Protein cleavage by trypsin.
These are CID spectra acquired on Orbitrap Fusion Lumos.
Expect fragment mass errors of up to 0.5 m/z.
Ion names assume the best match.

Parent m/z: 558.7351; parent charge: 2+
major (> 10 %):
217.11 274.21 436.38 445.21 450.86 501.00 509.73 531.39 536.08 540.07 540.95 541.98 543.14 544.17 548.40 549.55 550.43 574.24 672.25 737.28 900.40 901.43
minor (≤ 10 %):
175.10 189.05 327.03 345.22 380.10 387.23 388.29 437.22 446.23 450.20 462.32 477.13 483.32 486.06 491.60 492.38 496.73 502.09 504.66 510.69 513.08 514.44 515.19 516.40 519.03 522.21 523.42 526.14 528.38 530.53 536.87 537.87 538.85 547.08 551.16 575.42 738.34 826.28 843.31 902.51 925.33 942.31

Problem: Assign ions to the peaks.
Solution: 175.10 (y1) | 274.21 (y2) | 388.29 (y3) | 445.21 (y4) | 574.24 (y5) | 737.28 (y6) | 900.40 (y7) | 450.86 (y7^2) | 217.11 (b2) | 380.10 (b3) | 672.25 (b5) | 843.31 (b7) | 942.31 (b8) | 826.28 (b7-17) | 925.33 (b8-17) | 189.05 (a2) | 549.55 (p-18^2) | 446.23 (y4 isotope) | 575.42 (y5 isotope) | 738.34 (y6 isotope) | 901.43 (y7 isotope)

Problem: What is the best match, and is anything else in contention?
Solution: SEYM(diox)EGNVR
Conf.: 90%
Alternatives: none found